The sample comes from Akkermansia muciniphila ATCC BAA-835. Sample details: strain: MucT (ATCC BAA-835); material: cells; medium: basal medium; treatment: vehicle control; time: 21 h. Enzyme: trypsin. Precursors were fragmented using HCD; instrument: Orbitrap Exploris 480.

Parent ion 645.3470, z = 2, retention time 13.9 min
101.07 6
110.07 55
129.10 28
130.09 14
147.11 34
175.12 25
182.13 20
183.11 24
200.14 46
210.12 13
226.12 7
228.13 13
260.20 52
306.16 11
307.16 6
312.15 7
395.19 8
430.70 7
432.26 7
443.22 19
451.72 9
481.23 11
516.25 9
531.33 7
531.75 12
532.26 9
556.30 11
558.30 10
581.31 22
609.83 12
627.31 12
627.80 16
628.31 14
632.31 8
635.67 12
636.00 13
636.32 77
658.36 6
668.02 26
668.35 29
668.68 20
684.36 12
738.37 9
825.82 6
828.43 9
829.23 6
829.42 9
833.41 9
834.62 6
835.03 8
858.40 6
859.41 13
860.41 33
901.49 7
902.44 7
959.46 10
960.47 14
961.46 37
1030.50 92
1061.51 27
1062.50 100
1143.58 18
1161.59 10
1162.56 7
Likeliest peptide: AGPYSRPVSDLK (99%)
Mods: none; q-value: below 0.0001; Organism: Akkermansia muciniphila
Labelled peaks: 101.07: a2; 129.10: y1-H2O; 130.09: y1-NH3; 147.11: y1; 226.12: b3; 260.20: y2; 581.31: y10(2+); 609.83: y11(2+); 632.31: b6; 828.43: b8; 1030.50: b10; 1143.58: b11